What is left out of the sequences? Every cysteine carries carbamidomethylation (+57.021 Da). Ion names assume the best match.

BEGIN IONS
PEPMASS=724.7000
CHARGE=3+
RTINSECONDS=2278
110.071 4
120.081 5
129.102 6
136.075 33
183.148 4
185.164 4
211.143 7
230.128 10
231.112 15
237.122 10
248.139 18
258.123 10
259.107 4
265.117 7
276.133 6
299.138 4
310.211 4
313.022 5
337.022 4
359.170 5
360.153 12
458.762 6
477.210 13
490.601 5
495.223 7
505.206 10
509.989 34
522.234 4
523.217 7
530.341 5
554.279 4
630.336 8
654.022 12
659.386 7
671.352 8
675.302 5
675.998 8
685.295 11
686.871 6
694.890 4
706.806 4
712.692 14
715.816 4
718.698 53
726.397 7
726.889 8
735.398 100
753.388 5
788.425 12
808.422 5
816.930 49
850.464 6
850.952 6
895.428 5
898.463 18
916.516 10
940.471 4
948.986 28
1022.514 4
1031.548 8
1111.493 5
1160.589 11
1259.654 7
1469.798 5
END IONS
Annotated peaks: y4 (530.341), y5 (659.386), y6 (788.425), y7 (916.516), y7^2 (458.762), y8 (1031.548), y9 (1160.589), y10 (1259.654), y10^2 (630.336), y11^2 (686.871), y12 (1469.798), y12^2 (735.398), y13^2 (816.930), y14^2 (898.463), y15^2 (948.986), y16^2 (1022.514), b2 (276.133), y1-H2O (129.102), y12-H2O^2 (726.397), y12-NH3^2 (726.889), y13-NH3^2 (808.422), y15-NH3^2 (940.471), b2-H2O (258.123), b2-NH3 (259.107), b3-H2O (359.170), b3-NH3 (360.153), b4-H2O (522.234), b4-NH3 (523.217), b5-H2O (685.295), b7-H2O (895.428), a2 (248.139), precursor-H2O^3 (718.698), internal-PL-CO (183.148), internal-PL (211.143), internal-TY-CO (237.122), internal-TY (265.117), internal-PLV (310.211), internal-PLVED (554.279), immonium F (120.081), immonium Y (136.075)
Best candidate: QFTYYPLVEDKEEVQRK - 99%
Modified residues: none; Molecular formula: C99H150N24O31; Mass error: -5.4 ppm; Share of listed intensity explained: 73%; Bonds covered: 13 of 16; Source protein: Nuclear factor NF-kappa-B p100 subunit (NFKB2, Q00653); Location: 322-338; Taxon: Homo sapiens; Measured neutral mass: 2171.078 Da; Order not shown by the fragments: V14-K17

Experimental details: The material is from Homo sapiens. The protease here was trypsin. Fragmentation method: HCD.